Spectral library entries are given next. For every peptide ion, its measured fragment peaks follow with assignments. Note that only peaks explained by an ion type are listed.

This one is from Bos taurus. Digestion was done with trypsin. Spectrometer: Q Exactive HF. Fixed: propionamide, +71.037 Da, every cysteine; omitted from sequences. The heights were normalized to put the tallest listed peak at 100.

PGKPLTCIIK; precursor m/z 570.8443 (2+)
84.081 14 = K-NH3 immonium
86.097 16 = L/I immonium
101.107 1 = K immonium
127.086 3 = a2
129.102 100 = y1-H2O
130.087 6 = y1-NH3
147.113 13 = y1
155.081 13 = b2
183.149 2 = int. PL-CO
186.124 54 = int. GK
211.144 2 = int. PL
242.186 1 = y2-H2O
260.197 7 = y2
265.167 1 = b3-H2O
283.176 35 = b3
288.137 2 = int. CI
294.180 1 = int. PLT-H2O
312.192 4 = int. PLT
373.280 2 = y3
380.227 2 = b4
384.708 2 = b7²⁺
389.187 2 = int. LTC
401.221 1 = int. CII
429.759 8 = y7²⁺
432.245 1 = b8-H2O²⁺
441.250 3 = b8²⁺
476.287 1 = b5-NH3
485.296 3 = y8-NH3²⁺
486.236 6 = int. PLTC
493.312 2 = b5
493.806 10 = y8²⁺
502.269 1 = int. LTCI
522.317 4 = y9²⁺
547.327 4 = y4
599.322 9 = int. PLTCI
648.374 7 = y5
712.403 6 = int. PLTCII
761.460 4 = y6
768.405 2 = b7
840.502 3 = y7-H2O
858.510 87 = y7
881.489 5 = b8
986.607 2 = y8
994.572 3 = b9
1043.626 5 = y9
ID confidence: secure